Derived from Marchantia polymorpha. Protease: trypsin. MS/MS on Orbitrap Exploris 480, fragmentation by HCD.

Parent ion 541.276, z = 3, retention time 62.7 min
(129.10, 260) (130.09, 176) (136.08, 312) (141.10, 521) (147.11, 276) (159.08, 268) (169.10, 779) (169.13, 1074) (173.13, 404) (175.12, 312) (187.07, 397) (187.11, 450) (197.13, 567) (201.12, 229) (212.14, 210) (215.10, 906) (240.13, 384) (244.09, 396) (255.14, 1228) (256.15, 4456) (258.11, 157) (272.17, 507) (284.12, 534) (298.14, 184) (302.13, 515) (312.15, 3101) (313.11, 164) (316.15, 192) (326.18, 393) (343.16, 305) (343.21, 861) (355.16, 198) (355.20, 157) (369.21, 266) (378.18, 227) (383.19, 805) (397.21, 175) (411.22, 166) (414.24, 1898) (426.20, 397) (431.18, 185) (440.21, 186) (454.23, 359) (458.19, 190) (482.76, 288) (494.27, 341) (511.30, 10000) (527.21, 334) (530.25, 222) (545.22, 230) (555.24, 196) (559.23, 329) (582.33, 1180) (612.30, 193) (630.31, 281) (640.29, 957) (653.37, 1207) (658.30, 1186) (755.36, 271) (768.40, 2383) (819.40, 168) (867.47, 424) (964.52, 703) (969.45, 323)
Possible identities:
1) VDSIDGAPVDAAPAAPR	0.99
Formula: C69H112N20O25; Calculated monoisotopic mass: 1620.8107 Da; Observed mass: 1620.806 Da; Order not fixed by the main ion series: V1-D2, I4-D5, G6-A7
Identified fragments: 175.12 y1, 272.17 y2, 343.21 y3, 414.24 y4, 511.30 y5, 256.15 y5++, 582.33 y6, 653.37 y7, 768.40 y8, 867.47 y9, 964.52 y10, 482.76 y10++, 215.10 b2, 302.13 b3, 530.25 b5, 658.30 b7, 755.36 b8, 969.45 b10, 255.14 y2-NH3, 326.18 y3-NH3, 494.27 y5-NH3, 284.12 b3-H2O, 397.21 b4-H2O, 640.29 b7-H2O, 187.11 a2, 630.31 a7, 141.10 AP-CO internal, 159.08 DA-CO internal, 169.10 AP internal, 169.13 PV-CO internal, 173.13 SI-CO internal, 187.07 DA internal, 197.13 PV internal, 201.12 SI internal, 240.13 AAP internal, 244.09 DGA internal, 258.11 DAA internal, 298.14 DSI-H2O internal, 312.15 PVD internal, 316.15 DSI internal, 355.16 DAAP internal, 383.19 APVD internal, 431.18 DSID internal, 454.23 PVDAA internal